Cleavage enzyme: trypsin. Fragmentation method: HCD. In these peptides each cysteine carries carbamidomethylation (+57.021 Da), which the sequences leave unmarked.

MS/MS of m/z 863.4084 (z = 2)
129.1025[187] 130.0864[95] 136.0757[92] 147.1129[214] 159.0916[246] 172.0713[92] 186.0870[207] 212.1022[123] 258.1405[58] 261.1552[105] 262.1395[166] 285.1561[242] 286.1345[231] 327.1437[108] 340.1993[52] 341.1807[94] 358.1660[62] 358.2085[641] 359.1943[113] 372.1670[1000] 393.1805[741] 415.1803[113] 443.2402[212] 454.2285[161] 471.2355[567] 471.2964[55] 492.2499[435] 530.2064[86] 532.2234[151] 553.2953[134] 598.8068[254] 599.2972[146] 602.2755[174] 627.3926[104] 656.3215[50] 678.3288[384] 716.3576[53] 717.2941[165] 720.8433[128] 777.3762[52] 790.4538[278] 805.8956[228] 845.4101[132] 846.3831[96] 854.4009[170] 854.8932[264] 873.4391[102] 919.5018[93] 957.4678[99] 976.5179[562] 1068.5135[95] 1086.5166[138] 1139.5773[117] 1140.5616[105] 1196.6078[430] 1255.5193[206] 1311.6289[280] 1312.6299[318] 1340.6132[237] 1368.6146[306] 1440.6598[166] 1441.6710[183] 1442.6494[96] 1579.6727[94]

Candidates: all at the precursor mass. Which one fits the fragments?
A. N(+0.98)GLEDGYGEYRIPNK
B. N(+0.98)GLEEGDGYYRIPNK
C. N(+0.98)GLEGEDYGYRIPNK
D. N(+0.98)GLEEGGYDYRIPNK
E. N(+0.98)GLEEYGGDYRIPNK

(A)
b and y ions matched: 23 for A, 17 for B, 17 for C, 17 for D and 17 for E.

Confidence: 0.99
Assigned peaks: 129.10 -> y1-H2O, 130.09 -> y1-NH3, 136.08 -> Imm-Y, 147.11 -> y1, 212.10 -> int. PN, 258.14 -> a3, 261.16 -> y2, 286.13 -> b3, 340.20 -> y3-H2O, 341.18 -> y3-NH3, 358.21 -> y3, 415.18 -> b4, 471.30 -> y4, 530.21 -> b5, 598.81 -> y10++, 627.39 -> y5, 656.32 -> y11++, 720.84 -> y12++, 777.38 -> y13++, 790.45 -> y6, 805.90 -> y14++, 854.40 -> parent-H2O++, 854.89 -> parent-NH3++, 919.50 -> y7, 976.52 -> y8, 1139.58 -> y9, 1196.61 -> y10, 1255.52 -> b11, 1311.63 -> y11, 1312.63 -> y11 isotope, 1340.61 -> a12, 1368.61 -> b12, 1440.66 -> y12, 1441.67 -> y12 isotope, 1579.67 -> b14